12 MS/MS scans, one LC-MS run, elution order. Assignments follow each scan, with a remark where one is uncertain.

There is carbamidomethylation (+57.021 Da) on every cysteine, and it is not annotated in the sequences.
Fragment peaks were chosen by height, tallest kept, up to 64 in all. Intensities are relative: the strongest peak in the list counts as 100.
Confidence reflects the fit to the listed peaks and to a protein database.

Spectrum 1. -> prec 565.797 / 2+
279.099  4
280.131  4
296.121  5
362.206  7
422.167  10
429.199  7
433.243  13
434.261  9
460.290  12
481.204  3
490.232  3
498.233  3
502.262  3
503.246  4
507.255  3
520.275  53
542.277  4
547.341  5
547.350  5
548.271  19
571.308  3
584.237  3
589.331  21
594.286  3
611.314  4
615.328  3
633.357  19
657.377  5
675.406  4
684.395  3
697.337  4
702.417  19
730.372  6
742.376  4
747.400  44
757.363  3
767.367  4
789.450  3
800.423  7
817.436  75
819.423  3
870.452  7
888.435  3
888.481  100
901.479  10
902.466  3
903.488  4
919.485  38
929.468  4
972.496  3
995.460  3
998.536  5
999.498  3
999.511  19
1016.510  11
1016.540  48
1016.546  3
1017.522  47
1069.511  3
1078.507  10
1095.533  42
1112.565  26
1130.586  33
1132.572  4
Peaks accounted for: y3 +SQK = 362.206, y4 +A = 433.243, y5 +S = 520.275, y6 +I = 633.357, y7 +N = 747.400, y9 +TA = 919.485, y10 +P = 1016.540, b5 = 498.233, b6 +I = 611.314, y5-H2O = 502.262, y5-NH3 = 503.246, y7-NH3 = 730.372, y8-H2O = 800.423, y9-H2O = 901.479, y9-NH3 = 902.466, y10-H2O = 998.536, y10-NH3 = 999.511, b3-NH3 = 296.121, b5-NH3 = 481.204, b6-NH3 = 594.286, parent = 1130.586
Hits:
1. NPTANISASQK (99%)
Modified residues: none | Bonds covered: 7 of 10 | Measured neutral mass: 1129.579 Da

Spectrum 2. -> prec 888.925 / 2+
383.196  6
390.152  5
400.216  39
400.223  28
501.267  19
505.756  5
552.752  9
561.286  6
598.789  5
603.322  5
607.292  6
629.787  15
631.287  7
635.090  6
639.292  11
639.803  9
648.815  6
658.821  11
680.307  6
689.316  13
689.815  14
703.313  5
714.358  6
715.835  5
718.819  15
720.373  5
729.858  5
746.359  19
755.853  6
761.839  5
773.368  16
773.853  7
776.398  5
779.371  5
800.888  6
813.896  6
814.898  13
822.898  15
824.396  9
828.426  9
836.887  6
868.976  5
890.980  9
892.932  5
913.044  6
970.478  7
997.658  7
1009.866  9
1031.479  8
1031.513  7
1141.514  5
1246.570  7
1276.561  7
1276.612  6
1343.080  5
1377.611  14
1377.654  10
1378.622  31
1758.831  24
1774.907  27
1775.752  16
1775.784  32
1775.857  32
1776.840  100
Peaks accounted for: y4 = 400.216, y5 +T = 501.267, y10 = 1031.479, b5 = 561.286, b7 +NA = 746.359, b10++ +PM(ox)N = 552.752, b12 +TA = 1276.561, b13 +T = 1377.611, b13++ = 689.316, b15++ +PA = 773.368, b16++ +V = 822.898, y4-NH3 = 383.196, b12-H2O++ = 629.787, b13-H2O++ = 680.307, b16-H2O++ = 813.896, parent = 1776.840, b13++ iso1 = 689.815
Hits:
1. RGTVM(ox)NAPM(ox)NTATPAVN (90%)
Modified residues: oxidation on M5 and oxidation on M9 | Bonds covered: 7 of 16 | Protein: DUF4890 domain-containing protein (D1632_04340, A0A3M7LFU1) | Measured neutral mass: 1775.835 Da

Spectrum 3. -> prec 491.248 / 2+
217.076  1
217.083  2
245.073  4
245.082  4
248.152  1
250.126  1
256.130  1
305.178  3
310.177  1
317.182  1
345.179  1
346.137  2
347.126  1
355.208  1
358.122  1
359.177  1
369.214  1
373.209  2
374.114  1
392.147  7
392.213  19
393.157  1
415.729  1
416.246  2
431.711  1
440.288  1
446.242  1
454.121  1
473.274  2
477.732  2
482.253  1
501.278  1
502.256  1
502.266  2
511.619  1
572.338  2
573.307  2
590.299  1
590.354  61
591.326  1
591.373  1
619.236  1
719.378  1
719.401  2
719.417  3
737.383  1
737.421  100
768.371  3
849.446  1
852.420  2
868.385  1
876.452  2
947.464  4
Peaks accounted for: y5 = 590.354, y6 +F = 737.421, y6++ = 369.214, b3 +EDF = 392.147, y3-H2O = 345.179, y4-H2O = 473.274, y5-H2O = 572.338, y6-H2O = 719.417, a2 = 217.083
Hits:
1. EDFVKESK (55%)
Measured neutral mass: 980.481 Da

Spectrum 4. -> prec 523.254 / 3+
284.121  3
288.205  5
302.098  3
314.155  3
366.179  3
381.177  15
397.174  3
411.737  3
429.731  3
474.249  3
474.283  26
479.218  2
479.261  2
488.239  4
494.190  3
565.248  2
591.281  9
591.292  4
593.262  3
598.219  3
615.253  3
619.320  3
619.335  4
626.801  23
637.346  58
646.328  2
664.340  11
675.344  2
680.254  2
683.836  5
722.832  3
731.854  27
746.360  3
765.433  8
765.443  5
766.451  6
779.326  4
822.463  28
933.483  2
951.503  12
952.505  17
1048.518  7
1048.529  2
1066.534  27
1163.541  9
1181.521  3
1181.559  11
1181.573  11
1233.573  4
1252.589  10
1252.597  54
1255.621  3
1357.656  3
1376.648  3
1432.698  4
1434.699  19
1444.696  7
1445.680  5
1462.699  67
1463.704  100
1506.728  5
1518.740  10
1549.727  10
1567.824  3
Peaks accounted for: y2 +LR = 288.205, y3 +W = 474.283, y4 +Y = 637.346, y5 +K = 765.443, y6 +G = 822.463, y6++ = 411.737, y7 +E = 951.503, y4-H2O = 619.335
Hits:
1. TNASNEEGKYWLR (99%)
Modified residues: none | Bonds covered: 6 of 12 | Protein: T9SS C-terminal target domain-containing protein (D1631_13380, A0A3M7TID4) | Measured neutral mass: 1566.740 Da

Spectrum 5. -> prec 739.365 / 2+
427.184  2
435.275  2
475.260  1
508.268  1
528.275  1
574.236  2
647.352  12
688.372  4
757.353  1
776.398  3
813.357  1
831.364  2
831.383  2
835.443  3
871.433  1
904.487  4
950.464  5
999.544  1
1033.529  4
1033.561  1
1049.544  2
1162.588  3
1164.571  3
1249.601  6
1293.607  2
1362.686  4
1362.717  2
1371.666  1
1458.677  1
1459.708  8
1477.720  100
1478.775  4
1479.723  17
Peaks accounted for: y4 = 475.260, y6 +NV = 688.372, y7 +F = 835.443, y8 +D = 950.464, y9 +V = 1049.544, y10 +D = 1164.571, y11 +E = 1293.607, b5 = 528.275, parent = 1477.720
Hits:
1. ALEDVDFNVVNSR (90%)
Modified residues: none | Bonds covered: 7 of 12 | Protein: Alpha/beta fold hydrolase (D1632_07800, A0A3M7L9U5) | Measured neutral mass: 1476.715 Da

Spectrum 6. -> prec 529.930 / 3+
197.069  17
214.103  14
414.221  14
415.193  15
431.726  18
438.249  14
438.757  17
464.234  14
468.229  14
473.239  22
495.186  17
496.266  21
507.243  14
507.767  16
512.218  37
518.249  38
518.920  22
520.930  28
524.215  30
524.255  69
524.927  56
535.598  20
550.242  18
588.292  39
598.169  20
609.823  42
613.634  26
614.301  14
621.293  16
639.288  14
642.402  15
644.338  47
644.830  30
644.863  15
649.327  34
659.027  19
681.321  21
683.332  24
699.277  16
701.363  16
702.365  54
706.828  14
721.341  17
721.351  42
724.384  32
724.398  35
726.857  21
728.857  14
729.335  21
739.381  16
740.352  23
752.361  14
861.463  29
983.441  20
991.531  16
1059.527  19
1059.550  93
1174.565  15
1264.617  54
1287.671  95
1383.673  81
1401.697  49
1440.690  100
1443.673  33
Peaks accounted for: y6 = 724.384, y7 +H = 861.463, y9 +PT = 1059.550, y10 +D = 1174.565, y11 +L = 1287.671, y11++ = 644.338, y12 +N = 1401.697, y12++ = 701.363, b3 +WNL = 414.221, b12++ = 721.341, y8-NH3++ = 473.239, y12-H2O = 1383.673, b4-NH3 = 512.218, b10-H2O++ = 588.292, b11-NH3++ = 639.288, parent-NH3+++ = 524.255
Hits:
1. WNLDPTHSEITFK (99%)
Modified residues: none | Bonds covered: 7 of 12 | Measured neutral mass: 1586.768 Da

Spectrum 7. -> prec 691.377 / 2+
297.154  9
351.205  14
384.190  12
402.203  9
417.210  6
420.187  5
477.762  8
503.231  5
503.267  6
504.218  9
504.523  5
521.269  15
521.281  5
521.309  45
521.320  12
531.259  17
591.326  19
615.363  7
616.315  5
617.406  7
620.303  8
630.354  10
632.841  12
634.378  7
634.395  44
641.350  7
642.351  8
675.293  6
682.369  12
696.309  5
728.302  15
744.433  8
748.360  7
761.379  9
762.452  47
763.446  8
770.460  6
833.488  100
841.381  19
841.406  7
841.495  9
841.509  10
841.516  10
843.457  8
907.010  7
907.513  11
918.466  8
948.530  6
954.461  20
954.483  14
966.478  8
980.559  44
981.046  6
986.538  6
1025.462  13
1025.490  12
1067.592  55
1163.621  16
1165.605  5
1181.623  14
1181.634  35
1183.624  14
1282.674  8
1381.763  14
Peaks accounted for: y3 +GFK = 351.205, y5 +GI = 521.309, y6 +I = 634.395, y7 +Q = 762.452, y8 +A = 833.488, y9 +F = 980.559, y10 +S = 1067.592, y11 +N = 1181.634, y11++ = 591.326, y12 +T = 1282.674, b4 = 402.203, b6 +FA = 620.303, b7 +Q = 748.360, b9 +IG = 918.466, y11-H2O = 1163.621, y12-H2O++ = 632.841, b3-H2O = 297.154, b4-H2O = 384.190, b5-H2O = 531.259, parent-H2O++ = 682.369, NSFA internal = 420.187
Hits:
1. VTNSFAQIGIGFK (99%)
Modified residues: none | Bonds covered: 10 of 12 | Measured neutral mass: 1380.739 Da

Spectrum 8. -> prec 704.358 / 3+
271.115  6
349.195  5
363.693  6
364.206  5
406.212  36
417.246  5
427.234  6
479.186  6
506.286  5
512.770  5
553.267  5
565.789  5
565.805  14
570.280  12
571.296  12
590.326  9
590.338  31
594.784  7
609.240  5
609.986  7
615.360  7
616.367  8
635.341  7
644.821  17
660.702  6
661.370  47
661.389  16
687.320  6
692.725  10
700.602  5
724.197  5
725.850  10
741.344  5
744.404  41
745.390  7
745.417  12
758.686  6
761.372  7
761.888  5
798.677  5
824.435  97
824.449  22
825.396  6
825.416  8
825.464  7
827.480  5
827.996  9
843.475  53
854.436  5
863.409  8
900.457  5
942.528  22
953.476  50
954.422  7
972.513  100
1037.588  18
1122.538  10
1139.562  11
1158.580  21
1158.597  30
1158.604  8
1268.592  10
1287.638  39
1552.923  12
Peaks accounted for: y3 +MAK = 349.195, y4 +G = 406.212, y6 +AL = 590.338, y7 +A = 661.370, y8 +Y = 824.435, y9 +E = 953.476, y10 +W = 1139.562, y10++ = 570.280, y11 +E = 1268.592, b5 = 615.360, b6 +E = 744.404, b7 +V = 843.475, b8 +E = 972.513, b9 +W = 1158.597, b10 +E = 1287.638, b11++ +Y = 725.850, b12++ +A = 761.372, y10-NH3 = 1122.538, b7-H2O = 825.464
Hits:
1. FRLPTEVEWEYAALGMAK (99%)
Modified residues: none | Bonds covered: 10 of 17 | Protein: Gliding motility lipoprotein GldJ (gldJ, A0A3M7TE84) | Measured neutral mass: 2110.052 Da

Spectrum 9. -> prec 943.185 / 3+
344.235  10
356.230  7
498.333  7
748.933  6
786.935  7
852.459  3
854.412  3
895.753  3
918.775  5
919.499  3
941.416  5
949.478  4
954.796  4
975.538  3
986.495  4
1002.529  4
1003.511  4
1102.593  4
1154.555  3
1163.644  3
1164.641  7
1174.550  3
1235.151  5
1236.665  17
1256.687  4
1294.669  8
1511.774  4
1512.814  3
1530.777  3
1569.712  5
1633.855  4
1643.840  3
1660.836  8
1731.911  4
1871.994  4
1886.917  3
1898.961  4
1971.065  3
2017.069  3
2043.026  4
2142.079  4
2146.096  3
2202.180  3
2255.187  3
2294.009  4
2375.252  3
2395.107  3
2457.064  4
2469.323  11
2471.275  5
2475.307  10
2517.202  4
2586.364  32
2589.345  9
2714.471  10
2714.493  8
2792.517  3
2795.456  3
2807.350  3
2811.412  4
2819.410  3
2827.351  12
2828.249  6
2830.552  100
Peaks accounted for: y8 = 1002.529, y13++ = 748.933, y17 = 2017.069, y21 = 2375.252, y22++ +P = 1236.665, y23 +N = 2586.364, y24 +K = 2714.471, b3 +IKN = 356.230, b14++ = 786.935, b18-H2O = 1971.065
Hits:
1. IKNPSSALYLEDLKPGVYVITFTMK (90%)
Modified residues: none | Bonds covered: 8 of 24 | Protein: T9SS C-terminal target domain-containing protein (D1632_04235, A0A3M7LEM2) | Measured neutral mass: 2826.533 Da

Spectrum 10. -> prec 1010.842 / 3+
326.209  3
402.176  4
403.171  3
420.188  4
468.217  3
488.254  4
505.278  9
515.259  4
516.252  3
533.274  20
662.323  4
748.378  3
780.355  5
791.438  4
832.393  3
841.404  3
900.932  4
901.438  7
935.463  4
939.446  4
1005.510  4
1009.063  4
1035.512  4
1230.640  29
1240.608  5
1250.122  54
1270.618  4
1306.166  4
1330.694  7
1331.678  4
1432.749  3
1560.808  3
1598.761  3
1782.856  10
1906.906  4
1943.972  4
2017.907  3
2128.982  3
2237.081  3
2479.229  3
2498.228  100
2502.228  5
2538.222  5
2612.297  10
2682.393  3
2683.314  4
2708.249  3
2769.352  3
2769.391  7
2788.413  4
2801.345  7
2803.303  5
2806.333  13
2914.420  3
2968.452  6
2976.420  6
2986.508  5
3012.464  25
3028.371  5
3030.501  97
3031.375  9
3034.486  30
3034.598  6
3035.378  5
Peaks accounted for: y7 = 791.438, y11 = 1230.640, y12 +T = 1331.678, y13 +T = 1432.749, y14 +Q = 1560.808, y21 = 2498.228, y22++ +L = 1306.166, y23 +A = 2682.393, y24 +S = 2769.391, b4 = 420.188, b5 +L = 533.274, b13 = 1598.761, b15++ +TT = 900.932, y21-H2O++ = 1240.608, b4-H2O = 402.176, b5-H2O = 515.259, b5-NH3 = 516.252, b14-H2O++ = 841.404, b15-H2O = 1782.856, a5 = 505.278, parent = 3030.501, b15++ iso1 = 901.438
Hits:
1. FNSALPYAEKWYQTTPDNLEAVMTLK (90%)
Modified residues: none | Bonds covered: 9 of 25 | Measured neutral mass: 3029.504 Da

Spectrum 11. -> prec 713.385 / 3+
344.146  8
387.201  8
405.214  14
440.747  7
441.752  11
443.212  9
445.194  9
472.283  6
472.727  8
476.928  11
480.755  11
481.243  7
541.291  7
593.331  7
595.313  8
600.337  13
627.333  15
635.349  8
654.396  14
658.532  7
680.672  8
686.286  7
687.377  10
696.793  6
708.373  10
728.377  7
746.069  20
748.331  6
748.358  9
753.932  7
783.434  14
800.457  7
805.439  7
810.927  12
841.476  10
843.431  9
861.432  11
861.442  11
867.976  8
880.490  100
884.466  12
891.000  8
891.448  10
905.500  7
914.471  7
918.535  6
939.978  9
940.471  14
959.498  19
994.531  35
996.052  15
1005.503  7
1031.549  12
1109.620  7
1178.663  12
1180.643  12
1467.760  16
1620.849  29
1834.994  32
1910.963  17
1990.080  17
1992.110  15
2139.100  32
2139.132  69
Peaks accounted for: y6 = 654.396, y7 +E = 783.434, y8 +P = 880.490, y8++ = 440.747, y9 +N = 994.531, y11 +AL = 1178.663, y15 = 1620.849, y15++ = 810.927, y17 +TI = 1834.994, y19++ +GV = 996.052, b4 = 405.214, b7 +IDD = 748.358, b8 +L = 861.432, b10 +VA = 1031.549, b18++ = 939.978, b4-H2O = 387.201, b8-H2O = 843.431, b14-NH3 = 1467.760, IDD internal = 344.146, DDLV internal = 443.212, TIDD internal = 445.194, b18++ iso1 = 940.471
Hits:
1. FGVTIDDLVALNPELSHGLK (99%)
Modified residues: none | Bonds covered: 13 of 19 | Measured neutral mass: 2137.133 Da

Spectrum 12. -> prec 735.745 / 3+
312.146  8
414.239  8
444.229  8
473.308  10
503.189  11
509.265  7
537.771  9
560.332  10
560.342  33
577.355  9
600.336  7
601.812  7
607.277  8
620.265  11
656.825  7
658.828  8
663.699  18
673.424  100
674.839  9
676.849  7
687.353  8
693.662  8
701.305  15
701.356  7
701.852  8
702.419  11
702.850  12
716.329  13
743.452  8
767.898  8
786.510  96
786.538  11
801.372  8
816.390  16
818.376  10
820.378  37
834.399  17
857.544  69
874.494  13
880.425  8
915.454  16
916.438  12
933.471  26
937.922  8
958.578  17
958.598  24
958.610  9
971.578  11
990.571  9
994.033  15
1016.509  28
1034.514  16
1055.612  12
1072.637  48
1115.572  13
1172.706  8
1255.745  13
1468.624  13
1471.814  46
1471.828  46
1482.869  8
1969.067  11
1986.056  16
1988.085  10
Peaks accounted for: y4 = 473.308, y5 +S = 560.342, y6 +I = 673.424, y7 +I = 786.510, y8 +A = 857.544, y9 +T = 958.598, y10 +N = 1072.637, b8 = 820.378, b9 +I = 933.471, b10 +T = 1034.514, y10-NH3 = 1055.612, y11-H2O++ = 577.355, y14-H2O = 1482.869, y19-NH3 = 1988.085, y19-H2O++ = 994.033, b7-H2O = 687.353, b9-H2O = 915.454, b9-NH3 = 916.438, b10-H2O = 1016.509, b11-H2O = 1115.572
Hits:
1. TVVGSFNDITVNTAIISNIVK (99%)
Modified residues: none | Bonds covered: 10 of 20 | Measured neutral mass: 2204.213 Da

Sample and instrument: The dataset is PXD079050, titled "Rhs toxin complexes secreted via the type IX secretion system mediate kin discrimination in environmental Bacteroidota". The analysed material came from Chryseobacterium nematophagum. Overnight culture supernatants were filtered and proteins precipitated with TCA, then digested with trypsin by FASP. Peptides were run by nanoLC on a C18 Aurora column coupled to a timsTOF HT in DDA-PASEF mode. The sample: material: culture supernatant (secreted proteins); genotype: wild type; time: overnight culture; extract: TCA precipitation. Cleaved with trypsin. Mass spectrometer: timsTOF HT.